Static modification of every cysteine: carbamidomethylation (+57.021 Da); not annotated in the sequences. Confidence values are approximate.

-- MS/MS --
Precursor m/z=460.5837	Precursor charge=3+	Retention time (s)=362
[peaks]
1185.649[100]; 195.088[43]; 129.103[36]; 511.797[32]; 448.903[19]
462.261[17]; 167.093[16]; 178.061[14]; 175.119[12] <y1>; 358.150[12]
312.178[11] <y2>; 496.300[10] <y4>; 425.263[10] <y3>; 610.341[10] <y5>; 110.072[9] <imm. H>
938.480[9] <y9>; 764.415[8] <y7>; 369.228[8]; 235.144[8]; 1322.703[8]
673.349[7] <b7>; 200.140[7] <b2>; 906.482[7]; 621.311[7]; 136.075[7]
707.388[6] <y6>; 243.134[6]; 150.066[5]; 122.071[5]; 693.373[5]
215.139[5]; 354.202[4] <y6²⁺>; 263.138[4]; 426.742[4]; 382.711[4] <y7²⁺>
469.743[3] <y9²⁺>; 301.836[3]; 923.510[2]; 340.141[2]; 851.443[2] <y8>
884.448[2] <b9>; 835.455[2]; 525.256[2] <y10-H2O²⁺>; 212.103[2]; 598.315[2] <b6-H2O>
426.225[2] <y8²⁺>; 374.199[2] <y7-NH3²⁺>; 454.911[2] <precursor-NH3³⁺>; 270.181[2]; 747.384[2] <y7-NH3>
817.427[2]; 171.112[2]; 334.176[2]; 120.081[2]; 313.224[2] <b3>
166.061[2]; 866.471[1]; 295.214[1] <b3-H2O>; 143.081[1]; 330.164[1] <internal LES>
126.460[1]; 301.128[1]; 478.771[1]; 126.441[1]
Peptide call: AKLESSGPNAIHR
P(correct): 99%
Modified residues: none | Formula: C58H98N20O19 | Monoisotopic mass: 1378.7317 Da | Precursor error: -1.8 ppm | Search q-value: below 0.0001 | Protein match: Elongator complex protein 4 (SMACR_03802, A0A8S9A5Y7) | Location: 214-226 | Taxon: Sordaria macrospora | Residues whose order the peaks leave open: A1-K2

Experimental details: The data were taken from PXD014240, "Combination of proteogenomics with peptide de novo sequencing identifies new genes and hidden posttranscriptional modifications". The sample is from Sordaria macrospora. Experimental condition: strain: R19027 (wild type); genotype: wild type; genome: PRJNA391581; material: mycelium; time: 7 days; medium: BMM liquid medium; method: trypsin digestion, pH 8. Proteins were proteolysed with trypsin.